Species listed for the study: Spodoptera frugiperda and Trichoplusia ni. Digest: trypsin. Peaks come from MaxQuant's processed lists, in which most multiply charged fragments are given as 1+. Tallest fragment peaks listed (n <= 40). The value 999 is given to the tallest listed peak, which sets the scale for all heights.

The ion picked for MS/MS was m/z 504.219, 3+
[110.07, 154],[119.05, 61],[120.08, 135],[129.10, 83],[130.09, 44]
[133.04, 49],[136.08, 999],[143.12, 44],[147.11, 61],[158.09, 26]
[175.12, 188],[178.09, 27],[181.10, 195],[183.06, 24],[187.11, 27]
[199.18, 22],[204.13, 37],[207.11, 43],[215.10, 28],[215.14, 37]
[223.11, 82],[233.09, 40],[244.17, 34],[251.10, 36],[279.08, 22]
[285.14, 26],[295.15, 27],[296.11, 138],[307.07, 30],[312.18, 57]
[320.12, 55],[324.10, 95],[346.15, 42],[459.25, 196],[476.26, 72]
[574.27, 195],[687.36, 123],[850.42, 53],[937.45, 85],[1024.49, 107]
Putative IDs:
1) YC[+57.0215]YSSYLDFHR, secure
Modifications: carbamidomethylation on C2 | Formula: C69H91N17O20S | Monoisotopic mass: 1509.6347 Da | Explained intensity: 74% | Precursor neutral mass: 1509.635 Da | Order taken from the database: Y1-C2
Identified fragments: y1 = 175.12; y2 = 312.18; y3 = 459.25; y4 = 574.27; y5 = 687.36; y6 = 850.42; y7 = 937.45; y8 = 1024.49; b2 = 324.10; y1-NH3 = 158.09; y2-NH3 = 295.15; a2 = 296.11; int. YS-CO = 223.11; int. YS-H2O = 233.09; int. YS = 251.10; int. FH = 285.14; immonium H = 110.07; immonium F = 120.08; immonium C(cam) = 133.04; immonium Y = 136.08